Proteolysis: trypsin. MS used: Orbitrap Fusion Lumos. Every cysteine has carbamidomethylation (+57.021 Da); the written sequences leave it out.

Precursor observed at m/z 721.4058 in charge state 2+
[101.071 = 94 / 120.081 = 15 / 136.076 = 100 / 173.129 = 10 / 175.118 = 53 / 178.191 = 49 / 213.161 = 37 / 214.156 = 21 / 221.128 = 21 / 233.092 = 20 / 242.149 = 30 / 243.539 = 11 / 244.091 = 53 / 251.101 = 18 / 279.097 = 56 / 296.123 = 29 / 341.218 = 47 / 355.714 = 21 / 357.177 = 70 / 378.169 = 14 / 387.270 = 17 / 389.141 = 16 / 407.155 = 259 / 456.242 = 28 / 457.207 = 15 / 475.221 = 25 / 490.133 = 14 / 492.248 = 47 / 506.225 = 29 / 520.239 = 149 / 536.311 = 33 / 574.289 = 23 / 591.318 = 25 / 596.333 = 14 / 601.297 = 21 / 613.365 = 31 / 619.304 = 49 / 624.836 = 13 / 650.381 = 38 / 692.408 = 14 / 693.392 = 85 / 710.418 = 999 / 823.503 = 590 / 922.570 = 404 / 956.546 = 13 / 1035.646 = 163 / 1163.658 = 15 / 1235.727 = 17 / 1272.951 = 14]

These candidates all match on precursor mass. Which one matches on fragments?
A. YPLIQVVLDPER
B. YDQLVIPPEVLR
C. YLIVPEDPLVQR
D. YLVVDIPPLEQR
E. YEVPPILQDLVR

B, peptide YDQLVIPPEVLR. For the b and y ions, the match counts are 1 for A, 12 for B, 1 for C, 1 for D and 2 for E.

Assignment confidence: secure
Assignments:
mz,ion
101.071,imm(Q)
136.076,imm(Y)
175.118,y1
213.161,int(LV)
214.156,int(QL-28)
242.149,int(QL)
244.091,int(DQ)
251.101,a2
279.097,b2
341.218,int(QLV)
355.714,y6(2+)
357.177,int(DQL)
387.270,y3
389.141,b3-18
407.155,b3
456.242,int(DQLV)
520.239,b4
596.333,y5-17
601.297,b5-18
613.365,y5
619.304,b5
692.408,y6-18
693.392,y6-17
710.418,y6
823.503,y7
922.570,y8
1035.646,y9